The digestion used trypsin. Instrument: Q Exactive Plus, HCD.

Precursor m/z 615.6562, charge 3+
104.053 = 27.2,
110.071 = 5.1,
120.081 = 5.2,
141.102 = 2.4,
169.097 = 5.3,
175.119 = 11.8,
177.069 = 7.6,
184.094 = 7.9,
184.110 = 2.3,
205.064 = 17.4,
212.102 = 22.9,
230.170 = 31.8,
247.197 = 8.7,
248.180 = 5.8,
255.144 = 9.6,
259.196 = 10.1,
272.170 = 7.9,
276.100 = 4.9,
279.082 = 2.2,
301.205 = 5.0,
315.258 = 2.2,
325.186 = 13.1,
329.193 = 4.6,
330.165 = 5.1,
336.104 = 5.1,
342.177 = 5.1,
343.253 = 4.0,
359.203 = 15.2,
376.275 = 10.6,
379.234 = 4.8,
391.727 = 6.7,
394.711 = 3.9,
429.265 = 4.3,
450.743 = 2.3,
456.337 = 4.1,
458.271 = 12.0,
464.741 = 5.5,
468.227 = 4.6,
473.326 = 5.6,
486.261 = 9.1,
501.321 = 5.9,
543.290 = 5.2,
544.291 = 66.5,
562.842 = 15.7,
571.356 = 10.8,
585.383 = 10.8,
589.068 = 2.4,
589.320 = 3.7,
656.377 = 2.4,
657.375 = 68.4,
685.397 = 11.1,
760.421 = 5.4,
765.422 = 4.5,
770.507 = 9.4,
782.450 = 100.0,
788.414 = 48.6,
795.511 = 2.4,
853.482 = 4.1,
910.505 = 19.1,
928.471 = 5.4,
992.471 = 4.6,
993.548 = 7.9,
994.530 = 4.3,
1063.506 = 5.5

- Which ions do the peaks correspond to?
  y1 +R at 175.119, y2 +P at 272.170, y3 +S at 359.203, y4 +V at 458.271, y5 +L at 571.356, y6 +N at 685.397, y7 +P at 782.450, y7 2+ at 391.727, y8 +A at 853.482, y9 +G at 910.505, b1 +(tmt)-A at 301.205, b2 +Q at 429.265, b3 +D at 544.291, b4 +L at 657.375, b5 +M at 788.414, b7 +M(ox)G at 992.471, b8 +A at 1063.506, y2-NH3 at 255.144, y3-NH3 at 342.177, y7-NH3 at 765.422, y10-CH4SO at 993.548, b7-CH4SO at 928.471, a5 at 760.421, AP-CO internal at 141.102, AP internal at 169.097, M(ox)G-CO internal at 177.069, M(ox)G internal at 205.064, PN internal at 212.102, M(ox)GA internal at 276.100, MM(ox) internal at 279.082, PNL internal at 325.186, MM(ox)G internal at 336.104, M immonium at 104.053, cleaved tag at 230.170

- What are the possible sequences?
  #1 (tmt)-AQDLMM(ox)GAPNLVSPR (prob. 99%)